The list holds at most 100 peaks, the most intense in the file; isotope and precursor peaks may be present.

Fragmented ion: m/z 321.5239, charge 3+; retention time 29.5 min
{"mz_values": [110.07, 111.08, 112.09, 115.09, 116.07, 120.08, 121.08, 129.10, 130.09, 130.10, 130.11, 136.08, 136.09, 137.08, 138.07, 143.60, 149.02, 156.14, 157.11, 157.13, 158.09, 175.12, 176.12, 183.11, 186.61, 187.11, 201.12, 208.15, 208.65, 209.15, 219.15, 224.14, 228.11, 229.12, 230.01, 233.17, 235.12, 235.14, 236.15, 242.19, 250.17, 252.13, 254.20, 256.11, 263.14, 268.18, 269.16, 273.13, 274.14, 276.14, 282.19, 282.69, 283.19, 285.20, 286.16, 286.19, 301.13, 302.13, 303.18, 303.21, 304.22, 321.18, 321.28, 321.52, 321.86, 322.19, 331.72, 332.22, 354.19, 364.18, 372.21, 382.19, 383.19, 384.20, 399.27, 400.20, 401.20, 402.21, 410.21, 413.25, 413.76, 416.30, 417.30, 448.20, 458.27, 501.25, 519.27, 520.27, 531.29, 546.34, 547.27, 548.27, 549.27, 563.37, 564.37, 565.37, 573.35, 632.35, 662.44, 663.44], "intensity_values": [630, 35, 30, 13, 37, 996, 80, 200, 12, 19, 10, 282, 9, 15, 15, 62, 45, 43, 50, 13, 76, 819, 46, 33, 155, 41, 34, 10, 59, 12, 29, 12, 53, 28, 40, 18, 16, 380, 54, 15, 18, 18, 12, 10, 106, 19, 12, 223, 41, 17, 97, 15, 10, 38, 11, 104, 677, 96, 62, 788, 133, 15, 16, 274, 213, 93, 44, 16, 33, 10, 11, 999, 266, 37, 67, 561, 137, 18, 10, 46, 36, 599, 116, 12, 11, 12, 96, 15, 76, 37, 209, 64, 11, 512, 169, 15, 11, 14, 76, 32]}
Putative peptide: HYVFLKR
Match probability: 99%
Modifications: none | Calculated monoisotopic mass: 961.5498 Da | Precursor error: +0.1 ppm | Bonds covered: 6 of 6 | Protein match: Exportin-5 (XPO5, Q9HAV4) | Location: 315-321 | Protein's organism: Homo sapiens
Identified fragments:
382.19  b3-H2O
120.08  immonium F
175.12  y1
303.21  y2
301.13  b2
110.07  immonium H
416.30  y3
400.20  b3
563.37  y4
235.14  internal YV-CO
136.08  immonium Y
321.52  p 3+
383.19  b3-H2O isotope
273.13  a2
321.86  p 3+ isotope
547.27  b4
564.37  y4 isotope
401.20  b3 isotope
304.22  y2 isotope
417.30  y3 isotope
263.14  internal YV
286.19  y2-NH3
282.19  y4 2+
302.13  b2 isotope
519.27  a4
322.19  p 3+ 2nd isotope
121.08  immonium F isotope
158.09  y1-NH3
662.44  y5
399.27  y3-NH3
548.27  b4 isotope
143.60  y2-NH3 2+
208.65  y3 2+
236.15  internal YV-CO isotope
157.11  y1-H2O
413.25  y6 2+
176.12  y1 isotope
331.72  y5 2+
274.14  a2 isotope
285.20  y2-H2O
384.20  b3-H2O 2nd isotope
546.34  y4-NH3
413.76  y6 2+ isotope
111.08  immonium H isotope
663.44  y5 isotope
112.09  immonium R-NH3
402.21  b3 2nd isotope
332.22  y5 2+ isotope
520.27  a4 isotope
565.37  y4 2nd isotope
282.69  y4 2+ isotope
242.19  internal LK
137.08  immonium Y isotope
209.15  y3 2+ isotope
549.27  b4 2nd isotope
372.21  a3
410.21  internal YVF
283.19  y4 2+ 2nd isotope

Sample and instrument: The sample originates from Homo sapiens. Peptides were produced with trypsin as the protease. Peptide fragmentation: HCD.